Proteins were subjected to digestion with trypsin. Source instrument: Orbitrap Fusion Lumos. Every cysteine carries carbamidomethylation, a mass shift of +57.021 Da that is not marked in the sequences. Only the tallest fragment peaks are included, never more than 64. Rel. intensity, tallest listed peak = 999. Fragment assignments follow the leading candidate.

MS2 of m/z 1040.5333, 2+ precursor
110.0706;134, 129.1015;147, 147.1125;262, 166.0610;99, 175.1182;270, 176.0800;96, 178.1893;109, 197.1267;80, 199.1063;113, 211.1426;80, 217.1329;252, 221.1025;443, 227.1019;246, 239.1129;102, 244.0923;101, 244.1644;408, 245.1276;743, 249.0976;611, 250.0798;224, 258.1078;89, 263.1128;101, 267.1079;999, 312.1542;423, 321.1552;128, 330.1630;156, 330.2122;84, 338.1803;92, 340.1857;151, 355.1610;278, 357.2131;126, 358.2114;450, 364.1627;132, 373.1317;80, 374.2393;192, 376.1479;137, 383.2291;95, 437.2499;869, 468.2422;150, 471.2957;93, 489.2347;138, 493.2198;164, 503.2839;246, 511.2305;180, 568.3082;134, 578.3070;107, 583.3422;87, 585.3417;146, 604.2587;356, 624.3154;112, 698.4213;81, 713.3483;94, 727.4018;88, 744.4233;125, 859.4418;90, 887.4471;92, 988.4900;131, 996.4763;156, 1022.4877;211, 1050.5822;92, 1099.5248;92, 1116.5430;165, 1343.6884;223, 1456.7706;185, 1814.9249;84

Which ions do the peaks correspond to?
m/z 147.1125: y1
m/z 374.2393: y3
m/z 503.2839: y4
m/z 744.4233: y6
m/z 859.4418: y7
m/z 988.4900: y8
m/z 1116.5430: y9
m/z 1343.6884: y11
m/z 1456.7706: y12
m/z 267.1079: b2
m/z 364.1627: b3
m/z 511.2305: b4
m/z 624.3154: b5
m/z 129.1015: y1-18
m/z 357.2131: y3-17
m/z 727.4018: y6-17
m/z 1099.5248: y9-17
m/z 249.0976: b2-18
m/z 493.2198: b4-18
m/z 239.1129: a2
m/z 358.2114: internal-PFI
m/z 471.2957: internal-PFIL
m/z 585.3417: internal-PFILN
m/z 698.4213: internal-PFILNL
m/z 110.0706: imm. H

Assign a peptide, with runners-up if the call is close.
EHPFILNLQEDQIENLK [90%]

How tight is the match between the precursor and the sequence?
Theoretical m/z = 1040.5391, thus error = -5.6 ppm.